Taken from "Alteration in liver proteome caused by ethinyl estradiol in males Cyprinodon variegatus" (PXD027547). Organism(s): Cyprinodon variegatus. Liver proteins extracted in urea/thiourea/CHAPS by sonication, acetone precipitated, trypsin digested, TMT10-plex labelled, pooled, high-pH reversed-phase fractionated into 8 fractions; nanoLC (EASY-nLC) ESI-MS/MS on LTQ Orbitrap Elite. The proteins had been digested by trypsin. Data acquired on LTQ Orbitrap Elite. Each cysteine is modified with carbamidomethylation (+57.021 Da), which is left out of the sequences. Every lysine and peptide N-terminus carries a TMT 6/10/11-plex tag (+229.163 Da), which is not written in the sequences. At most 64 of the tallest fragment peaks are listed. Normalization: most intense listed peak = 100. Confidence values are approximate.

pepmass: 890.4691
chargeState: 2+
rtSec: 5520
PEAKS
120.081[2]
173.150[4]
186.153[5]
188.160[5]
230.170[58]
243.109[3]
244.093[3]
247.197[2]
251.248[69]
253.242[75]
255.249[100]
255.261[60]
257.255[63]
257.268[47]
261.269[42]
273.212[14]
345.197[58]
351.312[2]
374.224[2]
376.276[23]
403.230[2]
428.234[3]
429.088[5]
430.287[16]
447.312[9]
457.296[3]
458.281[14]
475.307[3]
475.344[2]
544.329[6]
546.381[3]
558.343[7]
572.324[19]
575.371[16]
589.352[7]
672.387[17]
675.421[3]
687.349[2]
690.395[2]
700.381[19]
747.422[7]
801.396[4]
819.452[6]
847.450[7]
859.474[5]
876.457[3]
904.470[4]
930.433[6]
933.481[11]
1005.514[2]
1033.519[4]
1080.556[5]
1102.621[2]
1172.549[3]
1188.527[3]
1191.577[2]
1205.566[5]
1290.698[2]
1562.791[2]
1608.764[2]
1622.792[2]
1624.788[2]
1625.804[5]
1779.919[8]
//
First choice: DINQFGEGDQAK, probability 99%
Modifications: only the fixed ones
Elemental formula: C71[13C]8H124N18[15N]2O26
Calculated mass: 1778.9205 Da
Precursor mass error: +1.8 ppm
Share of listed intensity explained: 37%
Cleavages seen: 11 of 11
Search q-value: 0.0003
Species: Cyprinodon variegatus
Residues the ladder does not order: none
Peak annotations: 120.081 [immonium F] | 230.170 [cleaved tag] | 244.093 [GEG internal] | 345.197 [b1] | 376.276 [y1] | 430.287 [a2] | 447.312 [y2] | 458.281 [b2] | 544.329 [a3] | 558.343 [y3-NH3] | 572.324 [b3] | 575.371 [y3] | 672.387 [y4-H2O] | 690.395 [y4] | 700.381 [b4] | 747.422 [y5] | 819.452 [a5] | 847.450 [b5] | 876.457 [y6] | 904.470 [b6] | 933.481 [y7] | 1005.514 [a7] | 1033.519 [b7] | 1080.556 [y8] | 1188.527 [b9-NH3] | 1191.577 [y9-NH3] | 1205.566 [b9] | 1779.919 [parent]